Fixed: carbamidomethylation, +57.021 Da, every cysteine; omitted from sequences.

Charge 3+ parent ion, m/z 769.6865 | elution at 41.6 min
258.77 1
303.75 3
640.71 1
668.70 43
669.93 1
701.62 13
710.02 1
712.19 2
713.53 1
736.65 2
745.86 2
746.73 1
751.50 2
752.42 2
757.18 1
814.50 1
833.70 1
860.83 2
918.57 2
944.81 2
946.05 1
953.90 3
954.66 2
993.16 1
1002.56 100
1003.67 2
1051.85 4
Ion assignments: y17^2 = 1002.56, y17^3 = 668.70, y18^3 = 701.62, y18^2 = 1051.85, y16^2 = 953.90, b3 = 303.75
Hits:
1. GFVPASM(+15.99)VEDHFVEDFSSYK	90%
Molecular formula: C105H147N23O34S
Monoisotopic mass: 2306.0202 Da
Precursor mass error: +7.6 ppm
Explained intensity: 84%
Cleavages seen: 3 of 19
Protein: SSU ribosomal protein S1P (C8U37_10772, A0A2T5ILJ9)
Protein positions: 148-167
Protein's organism: Trichococcus patagoniensis
Precursor neutral mass: 2306.038 Da
Order not shown by the fragments: G1-F2, A5-K20

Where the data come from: Taxonomy: Trichococcus patagoniensis. Conditions of this sample: strain: DSM 18806T; material: cells; treatment: growth at 0 °C; extract: French press lysate, in-gel tryptic digest; fraction: gel slice b. The proteins were cleaved with trypsin. The measurements used LTQ Orbitrap as the mass spectrometer and CID for fragmentation. The fragment scans are low resolution (about ±0.5 m/z).